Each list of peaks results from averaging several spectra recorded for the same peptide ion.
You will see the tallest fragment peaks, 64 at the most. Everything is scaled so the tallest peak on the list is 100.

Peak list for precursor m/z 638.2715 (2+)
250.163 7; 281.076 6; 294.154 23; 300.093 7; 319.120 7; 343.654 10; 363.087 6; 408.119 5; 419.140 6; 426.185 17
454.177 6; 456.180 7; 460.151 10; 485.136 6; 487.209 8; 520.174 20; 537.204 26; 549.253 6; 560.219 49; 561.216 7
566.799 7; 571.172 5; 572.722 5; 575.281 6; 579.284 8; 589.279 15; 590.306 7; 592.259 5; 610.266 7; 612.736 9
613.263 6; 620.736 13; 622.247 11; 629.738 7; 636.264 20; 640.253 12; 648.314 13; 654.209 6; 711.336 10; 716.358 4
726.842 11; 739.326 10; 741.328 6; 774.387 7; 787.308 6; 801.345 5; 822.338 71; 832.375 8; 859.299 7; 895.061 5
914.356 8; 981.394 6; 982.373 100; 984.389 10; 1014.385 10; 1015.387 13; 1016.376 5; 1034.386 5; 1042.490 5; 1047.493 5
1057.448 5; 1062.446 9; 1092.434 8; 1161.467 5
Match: GVHC[Carbamidomethyl]WVC[Carbamidomethyl]DSR - very high, 99%
Modified residues: carbamidomethylation on C4 and carbamidomethylation on C7; Chemical formula: C52H78N18O16S2; Matched intensity: 56%; Cleavages seen: 6 of 9; Stretches of unproven order: G1-V2, C7-D8, S9-R10
Fragment assignments:
* 537.204 = y4
* 636.264 = y5
* 822.338 = y6
* 982.373 = y7
* 560.219 = y8++
* 294.154 = b3
* 454.177 = b4
* 640.253 = b5
* 739.326 = b6
* 1014.385 = b8
* 520.174 = y4-NH3
* 622.247 = b5-H2O
* 426.185 = a4
* 711.336 = a6
* 629.738 = p-NH3++
* 363.087 = C[Carbamidomethyl]DS internal
* 1015.387 = b8 isotope
* 1016.376 = b8 2nd isotope

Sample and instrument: Species sampled: Zea mays. Spectra were acquired by CID fragmentation.